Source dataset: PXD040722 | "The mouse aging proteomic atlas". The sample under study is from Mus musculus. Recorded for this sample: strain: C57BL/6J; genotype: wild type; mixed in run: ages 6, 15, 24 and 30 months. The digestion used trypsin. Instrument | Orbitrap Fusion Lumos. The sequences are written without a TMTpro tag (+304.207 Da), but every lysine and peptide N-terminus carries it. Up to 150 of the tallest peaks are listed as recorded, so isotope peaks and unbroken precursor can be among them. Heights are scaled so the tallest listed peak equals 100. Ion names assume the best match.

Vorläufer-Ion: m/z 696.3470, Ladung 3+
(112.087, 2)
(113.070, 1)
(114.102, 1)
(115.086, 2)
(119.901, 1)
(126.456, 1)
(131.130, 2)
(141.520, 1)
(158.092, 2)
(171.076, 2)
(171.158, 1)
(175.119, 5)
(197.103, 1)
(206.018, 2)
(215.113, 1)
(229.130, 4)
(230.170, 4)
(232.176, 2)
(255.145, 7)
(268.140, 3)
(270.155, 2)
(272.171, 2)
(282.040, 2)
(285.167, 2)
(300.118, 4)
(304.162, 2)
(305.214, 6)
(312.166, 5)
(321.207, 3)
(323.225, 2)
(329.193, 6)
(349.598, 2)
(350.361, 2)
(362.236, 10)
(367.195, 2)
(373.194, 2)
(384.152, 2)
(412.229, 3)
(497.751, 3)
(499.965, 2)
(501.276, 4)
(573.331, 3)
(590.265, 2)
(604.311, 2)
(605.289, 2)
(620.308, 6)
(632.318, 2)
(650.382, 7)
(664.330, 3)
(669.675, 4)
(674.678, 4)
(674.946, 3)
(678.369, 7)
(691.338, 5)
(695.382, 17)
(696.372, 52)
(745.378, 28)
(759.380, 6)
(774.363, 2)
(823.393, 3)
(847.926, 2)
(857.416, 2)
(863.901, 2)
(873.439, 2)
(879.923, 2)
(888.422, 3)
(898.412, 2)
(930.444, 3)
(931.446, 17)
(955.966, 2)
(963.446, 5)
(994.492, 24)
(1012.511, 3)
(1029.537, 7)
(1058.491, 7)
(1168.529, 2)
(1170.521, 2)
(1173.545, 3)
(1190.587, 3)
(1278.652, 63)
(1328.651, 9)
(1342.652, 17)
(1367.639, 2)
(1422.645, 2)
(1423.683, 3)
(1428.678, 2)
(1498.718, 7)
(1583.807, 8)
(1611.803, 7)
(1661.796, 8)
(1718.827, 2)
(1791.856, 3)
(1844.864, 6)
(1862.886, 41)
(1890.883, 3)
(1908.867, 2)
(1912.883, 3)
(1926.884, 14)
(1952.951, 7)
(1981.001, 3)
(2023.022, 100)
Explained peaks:
- 175.12: y1
- 272.17: y2
- 329.19: y3
- 759.38: y7
- 888.42: y8
- 1058.49: y10
- 1342.65: y13
- 362.24: b1
- 573.33: b3
- 745.38: b5
- 873.44: b7
- 1029.54: b8
- 1328.65: b11
- 1498.72: b13
- 1611.80: b14
- 879.92: b15 2+
- 158.09: y1-NH3
- 255.15: y2-NH3
- 312.17: y3-NH3
- 412.23: y4-CH4SO
- 695.38: y7-CH4SO
- 994.49: y10-CH4SO
- 1278.65: y13-CH4SO
- 1661.80: y17-CH4SO
- 1012.51: b8-NH3
- 1423.68: b12-H2O
- 1583.81: a14
- 285.17: internal-AGR
- 300.12: internal-P[Oxidation]GE
- 384.15: internal-PNGD
- 112.09: imm(R-NH3)
- 305.21: whole tag
Proposed peptide: GPNGDAGRP[Oxidation]GEP[Oxidation]GLM[Oxidation]GPR (0.75)